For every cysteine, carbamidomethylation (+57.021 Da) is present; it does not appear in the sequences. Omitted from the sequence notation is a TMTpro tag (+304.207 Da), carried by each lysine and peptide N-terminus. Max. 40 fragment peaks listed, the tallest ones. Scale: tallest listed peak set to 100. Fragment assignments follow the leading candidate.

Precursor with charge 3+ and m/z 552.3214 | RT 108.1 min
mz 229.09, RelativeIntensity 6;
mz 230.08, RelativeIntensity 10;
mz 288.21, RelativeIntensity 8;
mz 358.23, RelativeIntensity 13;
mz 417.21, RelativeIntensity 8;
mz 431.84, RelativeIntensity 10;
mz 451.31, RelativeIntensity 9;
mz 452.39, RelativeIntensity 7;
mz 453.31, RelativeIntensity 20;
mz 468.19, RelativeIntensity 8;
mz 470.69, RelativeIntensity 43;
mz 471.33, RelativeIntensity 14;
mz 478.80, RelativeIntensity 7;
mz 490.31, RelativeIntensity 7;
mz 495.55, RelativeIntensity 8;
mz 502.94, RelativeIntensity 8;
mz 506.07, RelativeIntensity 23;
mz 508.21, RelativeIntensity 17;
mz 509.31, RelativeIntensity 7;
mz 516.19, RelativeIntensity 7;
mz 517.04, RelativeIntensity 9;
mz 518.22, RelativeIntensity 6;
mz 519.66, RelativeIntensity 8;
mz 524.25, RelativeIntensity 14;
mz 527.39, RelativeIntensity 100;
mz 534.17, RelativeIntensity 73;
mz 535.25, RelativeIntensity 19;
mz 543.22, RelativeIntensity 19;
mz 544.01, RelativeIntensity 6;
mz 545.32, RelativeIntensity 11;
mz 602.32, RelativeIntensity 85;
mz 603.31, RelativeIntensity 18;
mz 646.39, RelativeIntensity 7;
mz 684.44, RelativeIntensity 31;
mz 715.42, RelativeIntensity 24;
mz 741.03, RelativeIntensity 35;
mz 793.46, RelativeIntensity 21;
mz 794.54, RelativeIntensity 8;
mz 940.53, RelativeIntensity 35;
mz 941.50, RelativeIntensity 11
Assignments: y2 (288.21); y6^2+ (358.23); y3 (417.21); y7^2+ (431.84); b5^2+ (470.69); b6^2+ (527.39); y4 (545.32); y5 (602.32); y5 13C (603.31); b3 (646.39); b9^2+ (684.44); y6 (715.42); b10^2+ (741.03); b4 (793.46); b4 13C (794.54); b5 (940.53); b5 13C (941.50)
Likeliest peptide: LLDFFLGQEIR
Certainty: almost certain
Modifications: only the fixed ones
Formula: C72[13C]7H124N16[15N]2O20
Calculated mass: 1653.9415 Da
Error: +0.5 ppm
Matched intensity: 60%
Organism: Homo sapiens
Neutral mass: 1653.942 Da
Stretches of unproven order: L1-D3

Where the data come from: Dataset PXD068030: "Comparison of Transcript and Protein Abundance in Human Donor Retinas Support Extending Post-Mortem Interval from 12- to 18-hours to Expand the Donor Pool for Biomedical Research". This sample is of Homo sapiens origin. Digestion protease: trypsin. Acquisition details: instrument Orbitrap Eclipse, fragmentation CID. Fragment tolerance: 0.5 m/z.